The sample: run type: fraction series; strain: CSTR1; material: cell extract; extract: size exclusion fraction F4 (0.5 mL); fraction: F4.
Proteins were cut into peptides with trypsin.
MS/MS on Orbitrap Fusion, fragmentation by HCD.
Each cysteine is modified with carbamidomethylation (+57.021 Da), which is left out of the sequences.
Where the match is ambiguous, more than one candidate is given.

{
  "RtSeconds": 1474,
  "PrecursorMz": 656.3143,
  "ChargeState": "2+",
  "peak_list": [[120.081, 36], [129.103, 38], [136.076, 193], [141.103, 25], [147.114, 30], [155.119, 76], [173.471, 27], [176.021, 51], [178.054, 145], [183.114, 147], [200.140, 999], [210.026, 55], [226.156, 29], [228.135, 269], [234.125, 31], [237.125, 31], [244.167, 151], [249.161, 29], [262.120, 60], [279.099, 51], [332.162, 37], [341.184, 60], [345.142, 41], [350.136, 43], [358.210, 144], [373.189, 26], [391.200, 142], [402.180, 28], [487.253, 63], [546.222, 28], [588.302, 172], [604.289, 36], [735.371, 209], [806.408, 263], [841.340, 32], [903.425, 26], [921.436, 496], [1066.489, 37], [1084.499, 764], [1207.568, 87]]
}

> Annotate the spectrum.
[(120.081, "imm. F"), (129.103, "y1-H2O"), (136.076, "imm. Y"), (147.114, "y1"), (200.140, "a2"), (226.156, "y2-H2O"), (228.135, "b2"), (244.167, "y2"), (279.099, "internal-YD"), (341.184, "y3-NH3"), (345.142, "internal-TEN"), (350.136, "internal-YDA"), (358.210, "y3"), (373.189, "b3-H2O"), (391.200, "b3"), (487.253, "y4"), (588.302, "y5"), (735.371, "y6"), (806.408, "y7"), (903.425, "y8-H2O"), (921.436, "y8"), (1066.489, "y9-H2O"), (1084.499, "y9")]

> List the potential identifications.
NLYDAFTENPK
Confidence in the match: 99%